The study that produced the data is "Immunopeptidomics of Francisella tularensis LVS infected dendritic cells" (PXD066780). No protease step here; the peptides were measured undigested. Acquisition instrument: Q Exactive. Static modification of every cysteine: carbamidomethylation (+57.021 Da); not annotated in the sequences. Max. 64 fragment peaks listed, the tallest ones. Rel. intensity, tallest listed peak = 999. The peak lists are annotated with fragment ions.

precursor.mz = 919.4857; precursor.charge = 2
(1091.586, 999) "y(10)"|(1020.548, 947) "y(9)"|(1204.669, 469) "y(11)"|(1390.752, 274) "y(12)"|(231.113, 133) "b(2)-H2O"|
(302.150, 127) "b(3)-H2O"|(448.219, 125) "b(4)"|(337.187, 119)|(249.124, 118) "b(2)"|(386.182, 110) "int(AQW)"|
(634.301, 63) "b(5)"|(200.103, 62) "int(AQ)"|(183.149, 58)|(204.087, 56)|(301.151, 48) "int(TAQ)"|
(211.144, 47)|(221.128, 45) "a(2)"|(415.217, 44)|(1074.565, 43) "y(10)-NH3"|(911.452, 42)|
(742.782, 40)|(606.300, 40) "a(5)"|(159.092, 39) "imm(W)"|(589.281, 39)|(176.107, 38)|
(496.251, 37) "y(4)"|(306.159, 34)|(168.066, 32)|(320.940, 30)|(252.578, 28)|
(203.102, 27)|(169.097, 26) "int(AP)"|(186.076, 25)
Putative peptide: FTAQWIAPSVQLTGYR (90%)
Elemental formula: C86H128N22O23
Precursor mass error: +2.5 ppm
Cleavages seen: 6 of 15
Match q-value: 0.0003